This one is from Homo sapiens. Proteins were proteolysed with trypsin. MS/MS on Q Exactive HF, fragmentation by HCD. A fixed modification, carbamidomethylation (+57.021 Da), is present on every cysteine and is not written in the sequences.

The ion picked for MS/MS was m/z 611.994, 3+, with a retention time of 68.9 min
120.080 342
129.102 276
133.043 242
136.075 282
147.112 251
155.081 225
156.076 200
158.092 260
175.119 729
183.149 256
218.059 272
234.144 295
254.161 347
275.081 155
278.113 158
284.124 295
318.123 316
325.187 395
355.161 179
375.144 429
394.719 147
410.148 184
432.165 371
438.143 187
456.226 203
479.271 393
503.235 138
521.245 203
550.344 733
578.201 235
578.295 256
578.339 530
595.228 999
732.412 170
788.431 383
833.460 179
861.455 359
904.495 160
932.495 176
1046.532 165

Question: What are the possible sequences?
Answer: PRPQVPGEANPINMVSK (confident)

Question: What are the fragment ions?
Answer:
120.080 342 ?
129.102 276 y1-H2O
133.043 242 ?
136.075 282 ?
147.112 251 y1
155.081 225 ?
156.076 200 ?
158.092 260 ?
175.119 729 ?
183.149 256 ?
218.059 272 ?
234.144 295 y2
254.161 347 b2
275.081 155 ?
278.113 158 ?
284.124 295 int(PGE)
318.123 316 ?
325.187 395 int(PQV)
355.161 179 int(PGEA)
375.144 429 ?
394.719 147 y7²⁺
410.148 184 ?
432.165 371 ?
438.143 187 ?
456.226 203 int(PINM)
479.271 393 b4
503.235 138 ?
521.245 203 ?
550.344 733 a5
578.201 235 ?
578.295 256 y5
578.339 530 b5
595.228 999 ?
732.412 170 b7
788.431 383 y7
833.460 179 a8
861.455 359 b8
904.495 160 a9
932.495 176 b9
1046.532 165 b10